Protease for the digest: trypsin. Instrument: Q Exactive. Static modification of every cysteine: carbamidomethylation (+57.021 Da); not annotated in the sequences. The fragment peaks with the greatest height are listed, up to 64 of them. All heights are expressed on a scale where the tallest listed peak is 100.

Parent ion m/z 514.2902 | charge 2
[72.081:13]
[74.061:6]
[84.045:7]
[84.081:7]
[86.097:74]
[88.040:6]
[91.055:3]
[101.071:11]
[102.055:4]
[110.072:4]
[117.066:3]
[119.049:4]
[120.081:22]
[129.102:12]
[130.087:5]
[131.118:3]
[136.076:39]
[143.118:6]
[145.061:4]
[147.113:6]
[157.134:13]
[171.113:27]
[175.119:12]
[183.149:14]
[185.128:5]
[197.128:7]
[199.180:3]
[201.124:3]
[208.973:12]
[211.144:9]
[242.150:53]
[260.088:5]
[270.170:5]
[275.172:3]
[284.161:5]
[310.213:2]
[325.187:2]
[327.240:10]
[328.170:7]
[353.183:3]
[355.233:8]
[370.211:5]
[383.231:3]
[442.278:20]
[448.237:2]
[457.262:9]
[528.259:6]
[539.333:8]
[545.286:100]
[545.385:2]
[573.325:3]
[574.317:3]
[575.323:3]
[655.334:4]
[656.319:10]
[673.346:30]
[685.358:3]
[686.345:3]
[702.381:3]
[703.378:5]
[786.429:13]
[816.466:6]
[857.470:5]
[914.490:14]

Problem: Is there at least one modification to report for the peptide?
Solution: Negative.

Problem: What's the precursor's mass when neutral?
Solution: 1026.566 Da, the result of (m/z minus 1.00728) times 2.

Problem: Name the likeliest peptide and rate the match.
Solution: LGALQPCLR (confident, 99%)

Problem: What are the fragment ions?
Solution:
545.286	y4
86.097	immonium L/I
242.150	b3
673.346	y5
171.113	b2
914.490	y8
786.429	y6
157.134	int AL-CO
175.119	y1
101.071	immonium Q
656.319	y5-NH3
327.240	a4
355.233	b4
84.045	immonium Q-NH3
528.259	y4-NH3
143.118	a2
370.211	int GALQ
857.470	y7
185.128	int AL
448.237	y3